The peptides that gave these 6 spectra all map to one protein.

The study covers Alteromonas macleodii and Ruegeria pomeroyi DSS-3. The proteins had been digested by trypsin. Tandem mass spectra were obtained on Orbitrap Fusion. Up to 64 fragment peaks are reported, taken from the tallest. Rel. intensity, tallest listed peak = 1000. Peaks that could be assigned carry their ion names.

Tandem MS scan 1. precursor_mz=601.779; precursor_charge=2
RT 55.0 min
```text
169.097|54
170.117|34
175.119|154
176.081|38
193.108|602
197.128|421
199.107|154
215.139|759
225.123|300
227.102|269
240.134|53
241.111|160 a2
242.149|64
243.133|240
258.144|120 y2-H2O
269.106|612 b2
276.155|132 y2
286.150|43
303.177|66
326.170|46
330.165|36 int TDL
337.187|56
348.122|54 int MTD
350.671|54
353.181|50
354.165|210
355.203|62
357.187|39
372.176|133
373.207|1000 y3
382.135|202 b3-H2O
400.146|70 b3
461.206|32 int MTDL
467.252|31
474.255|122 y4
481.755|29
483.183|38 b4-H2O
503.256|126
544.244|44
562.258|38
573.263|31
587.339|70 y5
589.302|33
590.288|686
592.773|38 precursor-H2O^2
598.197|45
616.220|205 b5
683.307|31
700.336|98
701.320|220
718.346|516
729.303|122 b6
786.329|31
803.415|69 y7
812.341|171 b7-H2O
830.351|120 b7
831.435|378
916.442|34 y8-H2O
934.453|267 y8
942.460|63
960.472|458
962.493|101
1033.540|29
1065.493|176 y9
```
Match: HMMTDLTPEK [99%]
Looks chimeric with: EIELQSEAQR, charge 2, m/z 601.80; its peaks: y1 175.119, b2 243.133, y2 303.177, b3 372.176, y4 503.256, y5 590.288, y6 718.346, y7 831.435, y8 960.472

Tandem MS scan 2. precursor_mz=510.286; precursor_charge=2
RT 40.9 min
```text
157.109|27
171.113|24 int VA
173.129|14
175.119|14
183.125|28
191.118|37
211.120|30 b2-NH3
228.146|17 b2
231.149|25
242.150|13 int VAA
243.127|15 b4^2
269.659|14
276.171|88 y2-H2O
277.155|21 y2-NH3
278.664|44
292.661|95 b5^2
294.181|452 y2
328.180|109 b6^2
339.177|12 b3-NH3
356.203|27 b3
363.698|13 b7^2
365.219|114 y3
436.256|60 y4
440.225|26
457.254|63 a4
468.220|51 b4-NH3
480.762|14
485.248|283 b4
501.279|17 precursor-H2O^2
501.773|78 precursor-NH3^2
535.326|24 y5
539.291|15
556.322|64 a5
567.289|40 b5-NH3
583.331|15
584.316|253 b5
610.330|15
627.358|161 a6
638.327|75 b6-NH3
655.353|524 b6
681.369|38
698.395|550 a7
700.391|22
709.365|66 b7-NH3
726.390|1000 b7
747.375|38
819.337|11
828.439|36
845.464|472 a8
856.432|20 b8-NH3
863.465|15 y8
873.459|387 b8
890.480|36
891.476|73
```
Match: RAQEVAAFK [99%]

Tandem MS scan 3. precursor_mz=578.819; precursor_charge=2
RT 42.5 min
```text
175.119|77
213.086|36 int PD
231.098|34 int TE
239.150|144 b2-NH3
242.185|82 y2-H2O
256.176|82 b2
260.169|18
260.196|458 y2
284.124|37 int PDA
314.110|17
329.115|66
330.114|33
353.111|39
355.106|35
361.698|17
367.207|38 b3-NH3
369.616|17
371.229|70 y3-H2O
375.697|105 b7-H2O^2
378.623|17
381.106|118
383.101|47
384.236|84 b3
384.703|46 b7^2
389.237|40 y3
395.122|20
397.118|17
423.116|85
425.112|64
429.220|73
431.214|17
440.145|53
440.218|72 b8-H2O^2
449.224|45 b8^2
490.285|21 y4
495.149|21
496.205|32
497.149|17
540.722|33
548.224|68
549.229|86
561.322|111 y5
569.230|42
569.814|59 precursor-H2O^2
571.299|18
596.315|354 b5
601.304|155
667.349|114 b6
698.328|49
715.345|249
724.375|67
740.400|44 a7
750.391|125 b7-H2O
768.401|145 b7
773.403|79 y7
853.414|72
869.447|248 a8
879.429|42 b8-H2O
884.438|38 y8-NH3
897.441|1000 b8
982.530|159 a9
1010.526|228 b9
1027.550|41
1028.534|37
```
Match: VRQPDATELK [99%]

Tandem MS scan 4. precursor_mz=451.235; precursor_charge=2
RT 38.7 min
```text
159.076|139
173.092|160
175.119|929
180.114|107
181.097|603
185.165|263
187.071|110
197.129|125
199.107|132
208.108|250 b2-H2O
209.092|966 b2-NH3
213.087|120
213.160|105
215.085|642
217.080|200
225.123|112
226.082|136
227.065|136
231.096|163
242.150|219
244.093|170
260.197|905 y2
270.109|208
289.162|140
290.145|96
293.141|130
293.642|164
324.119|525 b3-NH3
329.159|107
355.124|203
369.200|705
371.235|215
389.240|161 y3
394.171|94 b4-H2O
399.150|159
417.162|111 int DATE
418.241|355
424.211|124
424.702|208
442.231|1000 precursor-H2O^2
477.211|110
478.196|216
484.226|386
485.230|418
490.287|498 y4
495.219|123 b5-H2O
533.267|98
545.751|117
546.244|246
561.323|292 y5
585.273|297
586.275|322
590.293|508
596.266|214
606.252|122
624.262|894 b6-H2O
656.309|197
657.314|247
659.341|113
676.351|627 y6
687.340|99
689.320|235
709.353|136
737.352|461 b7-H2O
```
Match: QPDATELK [99%]

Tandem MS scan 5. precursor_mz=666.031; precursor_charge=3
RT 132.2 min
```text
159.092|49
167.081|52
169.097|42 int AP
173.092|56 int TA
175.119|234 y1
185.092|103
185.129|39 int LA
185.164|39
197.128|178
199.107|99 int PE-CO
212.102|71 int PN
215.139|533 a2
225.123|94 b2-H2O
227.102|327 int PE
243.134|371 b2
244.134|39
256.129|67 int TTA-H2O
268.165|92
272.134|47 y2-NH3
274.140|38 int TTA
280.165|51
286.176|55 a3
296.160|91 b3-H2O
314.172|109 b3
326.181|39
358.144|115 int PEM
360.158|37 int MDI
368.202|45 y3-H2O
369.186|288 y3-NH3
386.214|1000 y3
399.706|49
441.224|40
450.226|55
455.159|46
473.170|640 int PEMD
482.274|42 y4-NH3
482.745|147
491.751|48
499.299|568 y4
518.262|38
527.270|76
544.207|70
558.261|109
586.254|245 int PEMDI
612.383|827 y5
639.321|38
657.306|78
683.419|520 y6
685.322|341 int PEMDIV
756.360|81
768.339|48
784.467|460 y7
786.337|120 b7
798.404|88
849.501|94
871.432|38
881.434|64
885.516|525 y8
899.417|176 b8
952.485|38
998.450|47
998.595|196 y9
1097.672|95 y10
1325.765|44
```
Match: ELAPEMDIVITTALIPNR [99%]

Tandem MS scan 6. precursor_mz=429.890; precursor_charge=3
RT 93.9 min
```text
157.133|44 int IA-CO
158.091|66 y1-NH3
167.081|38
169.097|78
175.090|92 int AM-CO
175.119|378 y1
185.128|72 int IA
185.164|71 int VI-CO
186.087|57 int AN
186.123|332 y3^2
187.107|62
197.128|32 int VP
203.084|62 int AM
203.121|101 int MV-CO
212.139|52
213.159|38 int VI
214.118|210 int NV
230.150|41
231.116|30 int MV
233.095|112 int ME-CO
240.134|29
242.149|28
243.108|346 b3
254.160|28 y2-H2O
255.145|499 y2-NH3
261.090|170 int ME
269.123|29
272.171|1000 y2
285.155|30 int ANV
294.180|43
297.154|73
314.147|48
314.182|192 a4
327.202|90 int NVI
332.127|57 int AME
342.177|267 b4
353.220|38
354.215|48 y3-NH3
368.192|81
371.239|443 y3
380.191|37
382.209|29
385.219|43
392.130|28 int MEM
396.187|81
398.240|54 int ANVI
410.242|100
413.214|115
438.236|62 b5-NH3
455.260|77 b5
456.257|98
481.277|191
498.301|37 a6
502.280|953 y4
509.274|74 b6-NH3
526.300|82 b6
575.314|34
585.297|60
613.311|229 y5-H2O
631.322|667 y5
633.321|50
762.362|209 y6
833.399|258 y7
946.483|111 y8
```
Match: GANVIAMEMVPR [99%]

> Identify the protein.
NAD(P) transhydrogenase subunit alpha (pntA, Q5LPM8, Ruegeria pomeroyi).

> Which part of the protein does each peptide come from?
VRQPDATELK (74-83), QPDATELK (76-83), GANVIAMEMVPR (111-122), ELAPEMDIVITTALIPNR (249-266), HMMTDLTPEK (338-347), RAQEVAAFK (400-408).

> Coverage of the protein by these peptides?
The peptides include 59 of the 523 residues of the protein (11%).